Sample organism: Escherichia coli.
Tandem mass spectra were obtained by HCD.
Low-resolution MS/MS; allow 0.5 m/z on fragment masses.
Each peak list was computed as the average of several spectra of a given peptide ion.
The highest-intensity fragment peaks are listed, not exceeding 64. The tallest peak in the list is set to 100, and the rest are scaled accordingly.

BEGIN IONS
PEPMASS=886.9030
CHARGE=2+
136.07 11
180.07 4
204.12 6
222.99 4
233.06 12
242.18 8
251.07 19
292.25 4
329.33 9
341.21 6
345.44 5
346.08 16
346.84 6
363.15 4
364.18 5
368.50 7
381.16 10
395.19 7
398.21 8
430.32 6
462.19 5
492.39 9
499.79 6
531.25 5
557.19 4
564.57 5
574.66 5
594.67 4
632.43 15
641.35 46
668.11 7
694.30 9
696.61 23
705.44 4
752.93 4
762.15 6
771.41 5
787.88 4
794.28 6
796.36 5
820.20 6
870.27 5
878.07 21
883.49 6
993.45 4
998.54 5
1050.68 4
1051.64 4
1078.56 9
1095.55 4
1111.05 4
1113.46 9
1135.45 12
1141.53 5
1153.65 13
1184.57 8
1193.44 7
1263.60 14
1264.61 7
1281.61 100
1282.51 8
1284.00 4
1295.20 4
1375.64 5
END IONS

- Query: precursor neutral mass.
  Take the m/z, subtract 1.00728, multiply what remains by 2, and you get 1771.791 Da.

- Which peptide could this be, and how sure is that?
  * YSLQPADDNHSFGHGK (0.99)

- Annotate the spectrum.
  m/z 204.12: y2
m/z 233.06: b2-H2O
m/z 251.07: b2
m/z 341.21: y3
m/z 346.08: b3-H2O
m/z 364.18: b3
m/z 381.16: y4-NH3
m/z 398.21: y4
m/z 492.39: b4
m/z 499.79: y9++
m/z 632.43: y6 or a6
m/z 641.35: y12++
m/z 696.61: y13-H2O++
m/z 705.44: y13++
m/z 878.07: precursor-H2O++
m/z 883.49: y8
m/z 998.54: y9
m/z 1095.55: y10-H2O
m/z 1113.46: y10
m/z 1141.53: b10
m/z 1184.57: y11
m/z 1263.60: y12-H2O
m/z 1281.61: y12
m/z 1282.51: y12 M+1
m/z 1375.64: b12

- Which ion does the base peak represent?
  m/z 1281.61 represents y12, namely the last 12 residues (PADDNHSFGHGK), charge 1+.

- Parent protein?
  Cation-efflux pump FieF (fieF, P69380), residues 62 to 77.

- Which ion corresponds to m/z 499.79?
  m/z 499.79 is assigned as y9++, that is, the last 9 residues (DNHSFGHGK), charge 2+.